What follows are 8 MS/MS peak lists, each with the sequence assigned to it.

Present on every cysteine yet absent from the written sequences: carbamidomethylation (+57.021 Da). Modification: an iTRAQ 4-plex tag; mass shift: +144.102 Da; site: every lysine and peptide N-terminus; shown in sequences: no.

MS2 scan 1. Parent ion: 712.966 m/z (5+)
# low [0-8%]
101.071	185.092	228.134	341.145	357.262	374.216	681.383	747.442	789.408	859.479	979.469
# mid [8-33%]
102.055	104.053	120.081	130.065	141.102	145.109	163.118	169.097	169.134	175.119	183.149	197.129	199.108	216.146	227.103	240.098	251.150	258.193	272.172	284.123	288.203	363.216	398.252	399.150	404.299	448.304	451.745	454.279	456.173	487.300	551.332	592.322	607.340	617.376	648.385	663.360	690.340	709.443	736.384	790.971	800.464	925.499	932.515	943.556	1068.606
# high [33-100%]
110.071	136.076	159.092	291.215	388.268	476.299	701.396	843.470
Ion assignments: imm. Q = 101.071 | imm. E = 102.055 | imm. M = 104.053 | imm. H = 110.071 | imm. F = 120.081 | cleaved tag = 145.109 | int(VP-CO) = 169.134 | int(VP) = 197.129 | int(TP) = 199.108 | b1 = 216.146 | int(PE) = 227.103 | int(HI) = 251.150 | int(PEG) = 284.123 | y1 = 291.215 | int(QDP) = 341.145 | b2 = 363.216 | y2 = 388.268 | a3 = 448.304 | int(DPEN) = 456.173 | b3 = 476.299 | b4 = 607.340 | y5 = 617.376 | b5 = 736.384 | y7 = 843.470 | b7 = 979.469
Possible identities:
1. AFLMEQDPENDFLVTSHIHLHVPEGATPK (0.90)
From protein: Lon protease homolog, mitochondrial (Lonp1, Q8CGK3)
Order not shown by the fragments: Q6-D7, P8-V22, P23-E24, G25-T27

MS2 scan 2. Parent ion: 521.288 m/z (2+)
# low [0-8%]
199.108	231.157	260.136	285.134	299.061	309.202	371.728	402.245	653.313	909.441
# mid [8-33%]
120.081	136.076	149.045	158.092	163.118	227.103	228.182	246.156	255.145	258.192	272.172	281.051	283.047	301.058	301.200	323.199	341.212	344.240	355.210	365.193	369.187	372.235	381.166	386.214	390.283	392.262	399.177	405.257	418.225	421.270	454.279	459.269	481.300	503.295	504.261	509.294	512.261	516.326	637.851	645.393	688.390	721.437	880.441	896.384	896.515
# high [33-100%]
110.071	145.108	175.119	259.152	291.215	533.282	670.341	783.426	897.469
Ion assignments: imm. H = 110.071 | imm. F = 120.081 | cleaved tag = 145.108 | y1-NH3 = 158.092 | y1 = 175.119 | a1 = 231.157 | y2-NH3 = 255.145 | b1 = 259.152 | y2 = 272.172 | a2 = 344.240 | b2-NH3 = 355.210 | y3-NH3 = 369.187 | b2 = 372.235 | y3 = 386.214 | int(HFN) = 399.177 | a3 = 481.300 | b3 = 509.294 | int(IHFN) = 512.261 | y4 = 533.282 | y5-NH3 = 653.313 | y5 = 670.341 | y6 = 783.426
Possible identities:
1. NIHFNPR (0.98)
Order not shown by the fragments: none

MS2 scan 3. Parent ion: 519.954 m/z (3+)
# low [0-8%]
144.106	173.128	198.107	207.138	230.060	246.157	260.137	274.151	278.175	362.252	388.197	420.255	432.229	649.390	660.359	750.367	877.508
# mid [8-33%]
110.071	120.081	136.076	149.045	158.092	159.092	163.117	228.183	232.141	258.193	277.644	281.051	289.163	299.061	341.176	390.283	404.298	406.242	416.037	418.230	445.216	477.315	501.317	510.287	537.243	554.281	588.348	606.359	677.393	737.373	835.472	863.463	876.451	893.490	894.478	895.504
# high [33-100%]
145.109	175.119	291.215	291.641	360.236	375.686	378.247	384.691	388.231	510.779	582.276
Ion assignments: imm. H = 110.071 | cleaved tag = 145.109 | y1 = 291.215 | b4 2+ = 291.641 | b5 2+ = 341.176 | y2-H2O = 360.236 | b6-H2O 2+ = 375.686 | y2 = 378.247 | b6 2+ = 384.691 | b2 = 388.197 | b7-H2O 2+ = 432.229 | b3 = 445.216 | y3 = 477.315 | a4 = 554.281 | b4 = 582.276 | y4-H2O = 588.348 | y4 = 606.359 | y5 = 677.393 | b6-H2O = 750.367 | y7 = 877.508
Possible identities:
1. QDGHVSLAEVSK (0.98)
From protein: Calmin (Clmn, Q8C5W0)
Order not shown by the fragments: Q1-D2

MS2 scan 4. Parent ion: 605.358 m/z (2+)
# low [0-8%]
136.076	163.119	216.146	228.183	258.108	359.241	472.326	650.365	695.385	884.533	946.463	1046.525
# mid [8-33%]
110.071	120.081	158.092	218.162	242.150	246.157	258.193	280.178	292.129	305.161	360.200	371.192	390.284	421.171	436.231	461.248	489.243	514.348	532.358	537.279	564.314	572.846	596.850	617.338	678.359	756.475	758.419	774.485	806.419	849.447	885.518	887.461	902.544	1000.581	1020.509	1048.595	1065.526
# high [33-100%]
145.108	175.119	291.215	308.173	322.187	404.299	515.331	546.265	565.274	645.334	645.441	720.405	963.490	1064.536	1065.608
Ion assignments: imm. Y = 136.076 | cleaved tag = 145.108 | a1 = 280.178 | y1 = 291.215 | b1 = 308.173 | int(QEL) = 371.192 | y2 = 404.299 | b2 = 436.231 | y3-H2O = 514.348 | y3-NH3 = 515.331 | y3 = 532.358 | a3 = 537.279 | b3 = 565.274 | parent-NH3 2+ = 596.850 | y4 = 645.441 | a4 = 650.365 | b4 = 678.359 | y5-H2O = 756.475 | y5 = 774.485 | b5 = 806.419 | y6-H2O = 884.533 | y6-NH3 = 885.518 | y6 = 902.544
Possible identities:
1. YQELQLK (0.99)
From protein: Cilia- and flagella-associated protein 57 (Cfap57, Q9D180)
Order not shown by the fragments: none

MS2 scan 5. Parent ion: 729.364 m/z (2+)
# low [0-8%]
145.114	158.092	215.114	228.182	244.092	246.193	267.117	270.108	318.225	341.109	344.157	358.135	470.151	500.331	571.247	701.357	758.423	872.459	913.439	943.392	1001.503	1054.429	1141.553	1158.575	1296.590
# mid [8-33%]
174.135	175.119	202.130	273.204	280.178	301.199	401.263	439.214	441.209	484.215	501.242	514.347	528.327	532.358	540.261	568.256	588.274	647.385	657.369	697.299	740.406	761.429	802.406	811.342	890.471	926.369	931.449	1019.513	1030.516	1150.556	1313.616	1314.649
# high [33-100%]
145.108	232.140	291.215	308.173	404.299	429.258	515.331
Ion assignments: cleaved tag = 145.108 | int(EN) = 244.092 | y1-H2O = 273.204 | a1 = 280.178 | y1 = 291.215 | b1 = 308.173 | int(NDQ) = 358.135 | y2 = 404.299 | b2 = 439.214 | y3-H2O = 514.347 | y3-NH3 = 515.331 | y3 = 532.358 | a3 = 540.261 | b3 = 568.256 | y4 = 647.385 | b4 = 697.299 | y5 = 761.429 | b5 = 811.342 | y6-H2O = 872.459 | y6 = 890.471 | b6 = 926.369 | y7-H2O = 1001.503 | y7 = 1019.513 | b7 = 1054.429 | y8 = 1150.556
Possible identities:
1. YMEENDQLK (0.99)
From protein: B-cell receptor-associated protein 31 (Bcap31, Q61335)
Order not shown by the fragments: none

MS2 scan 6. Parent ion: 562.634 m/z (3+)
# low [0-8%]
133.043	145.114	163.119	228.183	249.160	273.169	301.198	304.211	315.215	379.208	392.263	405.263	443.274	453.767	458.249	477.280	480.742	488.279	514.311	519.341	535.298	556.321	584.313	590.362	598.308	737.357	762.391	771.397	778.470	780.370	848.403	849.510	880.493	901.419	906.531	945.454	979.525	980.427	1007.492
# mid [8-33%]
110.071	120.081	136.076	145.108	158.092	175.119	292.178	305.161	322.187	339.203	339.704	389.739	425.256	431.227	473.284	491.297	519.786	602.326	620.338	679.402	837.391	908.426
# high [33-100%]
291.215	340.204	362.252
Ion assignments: imm. F = 120.081 | imm. C(cam) = 133.043 | cleaved tag = 145.108 | y1 = 291.215 | b1 = 292.178 | b3 2+ = 340.204 | y2 = 362.252 | b4 2+ = 389.739 | b5 2+ = 425.256 | b6 2+ = 453.767 | y3-H2O = 473.284 | y3 = 491.297 | b8 2+ = 598.308 | y4-H2O = 602.326 | y4 = 620.338 | b3 = 679.402 | b4 = 778.470 | y5 = 780.370 | y6 = 837.391 | b5 = 849.510 | b6 = 906.531 | y7 = 908.426 | y8 = 1007.492
Possible identities:
1. FKDVAGCEEAK (0.99)
From protein: Mitochondrial inner membrane m-AAA protease component AFG3L2 (Afg3l2, Q8JZQ2)
Order not shown by the fragments: K2-D3

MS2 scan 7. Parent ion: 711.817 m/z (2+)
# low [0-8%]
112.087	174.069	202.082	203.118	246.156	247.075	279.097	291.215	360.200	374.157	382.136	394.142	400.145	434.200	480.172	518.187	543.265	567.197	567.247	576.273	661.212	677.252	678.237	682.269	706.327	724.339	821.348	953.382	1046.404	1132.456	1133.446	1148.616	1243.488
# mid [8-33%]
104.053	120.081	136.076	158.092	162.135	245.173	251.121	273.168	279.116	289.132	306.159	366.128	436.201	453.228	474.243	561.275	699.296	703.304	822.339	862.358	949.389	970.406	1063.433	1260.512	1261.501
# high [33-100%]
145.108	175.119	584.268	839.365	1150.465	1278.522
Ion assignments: imm. M = 104.053 | imm. R-NH3 = 112.087 | imm. F = 120.081 | imm. Y = 136.076 | cleaved tag = 145.108 | y1-NH3 = 158.092 | y1 = 175.119 | int(SN) = 202.082 | a1 = 245.173 | int(DM) = 247.075 | int(MF-CO) = 251.121 | b1 = 273.168 | int(YD) = 279.097 | int(MF) = 279.116 | y2-NH3 = 289.132 | y2 = 306.159 | b2 = 360.200 | int(SYD) = 366.128 | int(DMF) = 394.142 | y3-NH3 = 436.201 | y3 = 453.228 | b3 = 474.243 | int(NSYD) = 480.172 | b4-H2O = 543.265 | b4 = 561.275 | y4-NH3 = 567.247 | y4 = 584.268 | y5-NH3 = 682.269 | y5 = 699.296 | parent-NH3 2+ = 703.304 | b5-H2O = 706.327 | b5 = 724.339 | b6-H2O = 821.348 | b6-NH3 = 822.339 | b6 = 839.365 | y6 = 862.358 | y7 = 949.389 | b7-NH3 = 953.382 | b7 = 970.406 | y8-NH3 = 1046.404 | y8 = 1063.433 | y9-H2O = 1132.456 | y9-NH3 = 1133.446 | y9 = 1150.465
Possible identities:
1. QSNSYDMFMR (0.99)
From protein: Aspartate--tRNA ligase, cytoplasmic (Dars1, Q922B2)
Order not shown by the fragments: none

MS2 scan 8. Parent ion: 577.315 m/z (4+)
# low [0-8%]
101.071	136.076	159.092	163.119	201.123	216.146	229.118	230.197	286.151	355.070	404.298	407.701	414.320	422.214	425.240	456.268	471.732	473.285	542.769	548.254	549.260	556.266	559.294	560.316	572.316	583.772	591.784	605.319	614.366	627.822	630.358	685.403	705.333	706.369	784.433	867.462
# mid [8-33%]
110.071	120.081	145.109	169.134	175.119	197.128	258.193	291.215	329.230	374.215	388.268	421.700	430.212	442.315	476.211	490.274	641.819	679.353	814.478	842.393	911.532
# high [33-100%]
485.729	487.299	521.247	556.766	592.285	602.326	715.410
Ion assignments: imm. Q = 101.071 | imm. H = 110.071 | imm. Y = 136.076 | cleaved tag = 145.109 | int(PV-CO) = 169.134 | y1 = 175.119 | int(PV) = 197.128 | int(LD-CO) = 201.123 | int(LD) = 229.118 | y2-NH3 = 286.151 | y3 = 374.215 | b6 2+ = 421.700 | b2 = 422.214 | int(PVLD) = 425.240 | y8 2+ = 456.268 | b7 2+ = 485.729 | y4 = 487.299 | b8 2+ = 521.247 | b9-NH3 2+ = 548.254 | b9 2+ = 556.766 | b10-NH3 2+ = 583.772 | b10 2+ = 592.285 | y5 = 602.326 | b11 2+ = 641.819 | b5 = 705.333 | y6 = 715.410 | y7 = 814.478 | b6 = 842.393 | y8 = 911.532
Possible identities:
1. NYPEGHQAAAVLPVLDLAQR (0.99)
From protein: NADH dehydrogenase [ubiquinone] flavoprotein 2, mitochondrial (Ndufv2, Q9D6J6)
Order not shown by the fragments: N1-Y2, P3-G5, A18-Q19

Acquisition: Derived from Mus musculus. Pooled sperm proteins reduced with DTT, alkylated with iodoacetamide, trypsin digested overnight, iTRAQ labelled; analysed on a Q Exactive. Cleavage enzyme: trypsin. For these measurements the instrument was Q Exactive.